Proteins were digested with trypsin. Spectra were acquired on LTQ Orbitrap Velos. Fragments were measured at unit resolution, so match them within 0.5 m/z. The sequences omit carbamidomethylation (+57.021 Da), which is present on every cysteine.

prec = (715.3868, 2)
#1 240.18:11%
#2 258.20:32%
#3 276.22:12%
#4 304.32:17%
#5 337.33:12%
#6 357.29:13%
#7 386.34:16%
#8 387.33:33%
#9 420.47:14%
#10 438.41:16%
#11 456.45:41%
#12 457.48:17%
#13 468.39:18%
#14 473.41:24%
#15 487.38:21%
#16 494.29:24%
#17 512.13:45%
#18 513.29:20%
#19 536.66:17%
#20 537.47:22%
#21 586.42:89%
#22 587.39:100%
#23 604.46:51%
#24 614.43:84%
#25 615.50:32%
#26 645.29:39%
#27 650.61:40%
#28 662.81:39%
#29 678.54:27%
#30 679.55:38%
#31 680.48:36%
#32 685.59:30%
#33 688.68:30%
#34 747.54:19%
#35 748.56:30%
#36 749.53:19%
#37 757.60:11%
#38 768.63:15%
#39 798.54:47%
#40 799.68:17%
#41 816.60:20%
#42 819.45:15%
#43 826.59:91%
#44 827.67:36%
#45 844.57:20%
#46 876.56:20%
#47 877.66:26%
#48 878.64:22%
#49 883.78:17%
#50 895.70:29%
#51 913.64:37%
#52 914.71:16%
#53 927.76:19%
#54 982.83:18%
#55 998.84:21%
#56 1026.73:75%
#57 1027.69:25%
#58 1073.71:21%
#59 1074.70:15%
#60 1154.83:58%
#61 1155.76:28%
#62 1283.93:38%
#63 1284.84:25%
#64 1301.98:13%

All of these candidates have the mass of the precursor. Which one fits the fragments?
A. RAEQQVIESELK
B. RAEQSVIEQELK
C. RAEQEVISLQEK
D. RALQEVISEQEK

Answer: C

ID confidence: 0.99
Peaks accounted for:
276.22 → y2+
357.29 → b3+
386.34 → y3-H2O+
387.33 → y3-NH3+
468.39 → b4-NH3+
473.41 → y8++
537.47 → y9++
586.42 → a5+ or y5-H2O+
604.46 → y5+
614.43 → b5+
615.50 → b5+ isotope
816.60 → y7+
826.59 → b7+
827.67 → b7+ isotope
895.70 → b8-H2O+
913.64 → b8+
914.71 → b8+ isotope
1026.73 → b9+
1027.69 → b9+ isotope
1073.71 → y9+
1074.70 → y9+ isotope
1154.83 → b10+
1155.76 → b10+ isotope
1283.93 → b11+
1284.84 → b11+ isotope